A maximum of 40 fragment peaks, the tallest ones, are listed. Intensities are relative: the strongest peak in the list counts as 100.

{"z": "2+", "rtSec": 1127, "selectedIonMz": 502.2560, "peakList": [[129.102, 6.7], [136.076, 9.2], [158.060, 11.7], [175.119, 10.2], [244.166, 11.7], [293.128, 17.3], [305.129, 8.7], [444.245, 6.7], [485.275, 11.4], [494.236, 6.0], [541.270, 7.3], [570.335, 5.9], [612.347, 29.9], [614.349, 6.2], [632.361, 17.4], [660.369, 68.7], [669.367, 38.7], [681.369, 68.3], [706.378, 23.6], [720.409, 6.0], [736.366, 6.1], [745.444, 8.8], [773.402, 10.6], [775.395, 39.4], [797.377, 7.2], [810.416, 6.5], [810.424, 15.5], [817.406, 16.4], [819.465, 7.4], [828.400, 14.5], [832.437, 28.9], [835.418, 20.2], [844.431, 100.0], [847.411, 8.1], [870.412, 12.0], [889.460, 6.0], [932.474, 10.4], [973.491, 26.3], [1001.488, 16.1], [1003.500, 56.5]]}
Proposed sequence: APETVDFPK, probability 0.80
Fragment ions:
129.102 → y1-H2O
244.166 → y2
706.378 → y6
817.406 → y7-H2O
835.418 → y7
932.474 → y8

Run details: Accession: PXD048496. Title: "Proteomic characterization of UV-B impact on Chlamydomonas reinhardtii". Sample: Chlamydomonas reinhardtii. Sample details: material: cells, membrane-enriched pellet; treatment: control (UV-B blocked); time: 16 h; medium: High Salt Medium. Digestion: trypsin. Measurements were performed with Q Exactive HF as the instrument.